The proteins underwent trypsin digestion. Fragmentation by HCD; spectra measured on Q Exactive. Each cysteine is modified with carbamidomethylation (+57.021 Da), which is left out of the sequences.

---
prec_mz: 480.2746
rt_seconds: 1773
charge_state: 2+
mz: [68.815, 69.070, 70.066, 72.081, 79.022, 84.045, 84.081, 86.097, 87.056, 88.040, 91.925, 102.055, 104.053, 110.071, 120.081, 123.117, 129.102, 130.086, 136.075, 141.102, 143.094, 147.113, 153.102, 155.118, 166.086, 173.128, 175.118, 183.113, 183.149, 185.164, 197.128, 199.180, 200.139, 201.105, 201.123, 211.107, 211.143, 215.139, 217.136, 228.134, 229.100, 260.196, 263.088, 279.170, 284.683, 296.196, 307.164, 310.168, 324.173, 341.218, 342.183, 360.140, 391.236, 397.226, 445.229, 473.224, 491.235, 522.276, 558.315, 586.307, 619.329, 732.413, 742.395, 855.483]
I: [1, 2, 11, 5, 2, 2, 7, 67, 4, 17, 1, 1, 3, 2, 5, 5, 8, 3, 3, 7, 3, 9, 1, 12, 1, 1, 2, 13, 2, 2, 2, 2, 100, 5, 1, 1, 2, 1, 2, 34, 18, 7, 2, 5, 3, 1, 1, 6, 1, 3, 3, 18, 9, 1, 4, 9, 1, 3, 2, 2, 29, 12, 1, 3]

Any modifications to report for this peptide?
No, none to report.

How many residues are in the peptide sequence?
It has 8 residues.

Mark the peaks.
147.113 (y(1) +K); 260.196 (y(2) +L); 391.236 (y(3) +M); 522.276 (y(4) +M); 619.329 (y(5) +P); 310.168 (y(5)^2); 732.413 (y(6) +I); 228.134 (b(2) +NI); 341.218 (b(3) +I); 129.102 (y(1)-H2O); 130.086 (y(1)-NH3); 211.107 (b(2)-NH3); 87.056 (a(1)); 200.139 (a(2)); 183.149 (int(IP-CO)); 201.105 (int(PM-CO)); 211.143 (int(IP)); 229.100 (int(PM)); 263.088 (int(MM)); 342.183 (int(IPM)); 360.140 (int(PMM)); 473.224 (int(IPMM)); 70.066 (imm P); 84.081 (imm K-NH3); 86.097 (imm L/I); 104.053 (imm M)

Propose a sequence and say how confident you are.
{"NIIPMMLK": 0.99}

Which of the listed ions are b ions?
b2 and b3.

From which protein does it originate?
Glucose-1-phosphate adenylyltransferase (glgC, A3DK82, Acetivibrio thermocellus), residues 222 to 229.

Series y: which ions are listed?
y1, y2, y3, y4, y5 and y6.

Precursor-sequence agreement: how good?
theoretical_mz=480.2745; error=+0.3 ppm.